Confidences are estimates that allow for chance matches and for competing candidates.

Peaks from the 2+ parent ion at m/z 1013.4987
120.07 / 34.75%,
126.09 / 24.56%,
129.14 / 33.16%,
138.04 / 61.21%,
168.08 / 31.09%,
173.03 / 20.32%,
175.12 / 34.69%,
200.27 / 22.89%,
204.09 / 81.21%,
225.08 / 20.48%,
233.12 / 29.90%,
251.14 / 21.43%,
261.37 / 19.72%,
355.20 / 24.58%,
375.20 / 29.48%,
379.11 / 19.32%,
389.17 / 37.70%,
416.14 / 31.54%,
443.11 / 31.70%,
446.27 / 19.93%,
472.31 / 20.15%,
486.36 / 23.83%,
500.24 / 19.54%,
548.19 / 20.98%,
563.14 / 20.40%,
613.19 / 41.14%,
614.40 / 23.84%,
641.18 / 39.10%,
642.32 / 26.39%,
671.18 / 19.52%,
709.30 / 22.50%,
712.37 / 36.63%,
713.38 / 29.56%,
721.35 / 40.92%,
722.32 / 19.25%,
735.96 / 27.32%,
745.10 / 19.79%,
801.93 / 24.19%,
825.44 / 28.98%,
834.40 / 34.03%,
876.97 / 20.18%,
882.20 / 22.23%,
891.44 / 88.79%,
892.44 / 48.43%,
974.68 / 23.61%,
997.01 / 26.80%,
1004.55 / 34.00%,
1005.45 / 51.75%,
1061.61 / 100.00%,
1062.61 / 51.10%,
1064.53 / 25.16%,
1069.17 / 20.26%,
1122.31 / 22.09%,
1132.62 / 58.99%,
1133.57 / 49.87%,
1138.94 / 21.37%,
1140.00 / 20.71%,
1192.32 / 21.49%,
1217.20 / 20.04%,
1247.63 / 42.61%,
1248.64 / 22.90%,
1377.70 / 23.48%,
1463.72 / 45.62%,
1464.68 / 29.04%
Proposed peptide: AGAFCLSEDAGLGISSTASLR
Estimated probability: 0.99
Modified residues: none
Calculated mass: 2024.9837 Da
Precursor error: -0.4 ppm
Intensity explained: 43%
Bonds covered: 12 of 20
Residues whose order the peaks leave open: A1-G2, F4-L6, S7-E8, G11-L12, S15-T17, S19-L20
Peak labels: {"120.07": "immonium F", "129.14": "b2", "175.12": "y1", "200.27": "b3", "375.20": "y3", "446.27": "y4", "563.14": "b6", "721.35": "y7", "722.32": "y7+i", "834.40": "y8", "891.44": "y9", "892.44": "y9+i", "1005.45": "p-17(2+)", "1061.61": "y11", "1062.61": "y11+i", "1132.62": "y12", "1133.57": "y12+i", "1247.63": "y13", "1248.64": "y13+i", "1463.72": "y15", "1464.68": "y15+i"}

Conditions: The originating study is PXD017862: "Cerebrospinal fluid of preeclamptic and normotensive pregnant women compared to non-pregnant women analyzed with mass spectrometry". Organism(s): Homo sapiens. Recorded for this sample: material: cerebrospinal fluid. The digestion used trypsin. Spectra were recorded on Orbitrap Fusion Lumos using HCD fragmentation. Low-resolution MS/MS; allow 0.5 m/z on fragment masses.